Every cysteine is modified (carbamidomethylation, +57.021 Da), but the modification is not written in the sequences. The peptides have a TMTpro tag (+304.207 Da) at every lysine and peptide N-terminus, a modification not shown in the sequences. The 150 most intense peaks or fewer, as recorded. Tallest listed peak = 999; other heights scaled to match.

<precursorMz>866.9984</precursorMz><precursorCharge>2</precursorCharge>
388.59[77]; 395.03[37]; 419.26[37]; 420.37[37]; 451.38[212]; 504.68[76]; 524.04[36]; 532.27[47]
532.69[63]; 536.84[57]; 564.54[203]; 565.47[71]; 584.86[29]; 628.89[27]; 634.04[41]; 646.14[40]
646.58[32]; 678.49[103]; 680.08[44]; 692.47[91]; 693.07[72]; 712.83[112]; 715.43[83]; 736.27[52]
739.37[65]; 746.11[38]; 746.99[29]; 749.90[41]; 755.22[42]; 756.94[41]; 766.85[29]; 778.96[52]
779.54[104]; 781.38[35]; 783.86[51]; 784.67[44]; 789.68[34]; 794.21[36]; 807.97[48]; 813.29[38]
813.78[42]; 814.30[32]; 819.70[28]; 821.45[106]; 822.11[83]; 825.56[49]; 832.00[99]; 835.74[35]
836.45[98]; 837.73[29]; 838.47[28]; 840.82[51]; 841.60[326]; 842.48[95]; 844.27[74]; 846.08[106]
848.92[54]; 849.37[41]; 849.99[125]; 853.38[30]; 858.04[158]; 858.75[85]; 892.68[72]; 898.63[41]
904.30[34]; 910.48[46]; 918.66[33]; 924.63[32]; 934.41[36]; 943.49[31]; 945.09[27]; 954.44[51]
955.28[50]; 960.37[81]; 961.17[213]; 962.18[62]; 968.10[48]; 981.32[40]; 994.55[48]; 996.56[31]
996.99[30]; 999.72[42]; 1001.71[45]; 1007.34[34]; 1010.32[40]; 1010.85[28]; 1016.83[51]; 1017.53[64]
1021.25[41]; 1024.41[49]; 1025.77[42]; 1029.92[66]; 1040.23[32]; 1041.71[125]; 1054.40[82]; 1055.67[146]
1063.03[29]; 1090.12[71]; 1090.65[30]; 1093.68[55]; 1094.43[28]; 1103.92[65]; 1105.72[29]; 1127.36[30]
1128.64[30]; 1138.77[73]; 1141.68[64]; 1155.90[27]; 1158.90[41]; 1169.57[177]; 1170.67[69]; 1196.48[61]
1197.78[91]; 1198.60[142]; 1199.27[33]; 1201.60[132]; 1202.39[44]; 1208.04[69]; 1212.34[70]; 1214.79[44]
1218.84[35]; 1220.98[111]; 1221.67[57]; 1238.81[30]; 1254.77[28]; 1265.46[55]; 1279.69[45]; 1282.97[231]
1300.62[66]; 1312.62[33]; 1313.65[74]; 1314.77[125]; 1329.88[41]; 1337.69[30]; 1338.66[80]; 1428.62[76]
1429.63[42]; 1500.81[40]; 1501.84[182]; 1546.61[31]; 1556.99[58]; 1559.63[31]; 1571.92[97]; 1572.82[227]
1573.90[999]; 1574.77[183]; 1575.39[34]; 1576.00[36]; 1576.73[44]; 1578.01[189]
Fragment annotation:
841.60 → y4
1282.97 → b8
451.38 → y1
564.54 → y2
1169.57 → b7
858.04 → parent-H2O^2
1055.67 → b6
1201.60 → y7
1314.77 → y8
1041.71 → y6
779.54 → b4
678.49 → y3
842.48 → y4+i
692.47 → b3
892.68 → b5
565.47 → y2+i
1170.67 → b7+i
419.26 → b1
Likeliest peptide: NICSIYNLK (99%)
Formula: C65[13C]14H131N15[15N]4O21S; Monoisotopic mass: 1731.9839 Da; Precursor mass error: -0.9 ppm; Bond coverage: 8 of 8; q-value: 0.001; Measured neutral mass: 1731.982 Da; Termini: one end was not made by the enzyme

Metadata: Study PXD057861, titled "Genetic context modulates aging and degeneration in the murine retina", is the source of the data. The sample was sourced from Mus musculus. Recorded for this sample: material: retina; mixed conditions: nine mouse strains at 4, 12 and 18 months, both sexes, plus pooled carrier channel. Enzyme: trypsin. MS2 spectra: CID, acquired on Orbitrap Eclipse. MS2 resolution: low (0.5 m/z tolerance).